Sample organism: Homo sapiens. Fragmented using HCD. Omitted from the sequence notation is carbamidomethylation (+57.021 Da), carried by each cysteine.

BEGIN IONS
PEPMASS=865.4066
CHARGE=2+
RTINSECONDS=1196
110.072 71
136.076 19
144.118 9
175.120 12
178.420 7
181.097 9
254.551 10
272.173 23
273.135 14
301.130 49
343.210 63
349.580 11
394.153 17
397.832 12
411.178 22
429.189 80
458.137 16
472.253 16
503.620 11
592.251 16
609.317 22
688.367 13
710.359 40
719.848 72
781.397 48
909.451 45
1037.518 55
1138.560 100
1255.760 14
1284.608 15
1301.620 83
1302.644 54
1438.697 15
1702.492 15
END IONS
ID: YQHYTQQATHEAPR
Assignment confidence: secure
Modified residues: none
Elemental formula: C75H108N24O24
Intensity explained: 82%
Bond coverage: 12 of 13
From protein: Transmembrane protein 184A (TMEM184A, Q6ZMB5)
Protein positions: 371-384
Organism: Homo sapiens
Identified fragments: 175.120 [y1 +R] | 272.173 [y2 +P] | 343.210 [y3 +A] | 472.253 [y4 +E] | 609.317 [y5 +H] | 710.359 [y6 +T] | 781.397 [y7 +A] | 909.451 [y8 +Q] | 1037.518 [y9 +Q] | 1138.560 [y10 +T] | 1301.620 [y11 +Y] | 1438.697 [y12 +H] | 719.848 [y12(2+)] | 429.189 [b3 +YQH] | 592.251 [b4 +Y] | 1284.608 [y11-NH3] | 411.178 [b3-H2O] | 273.135 [internal HY-CO] | 301.130 [internal HY] | 110.072 [immonium H] | 136.076 [immonium Y]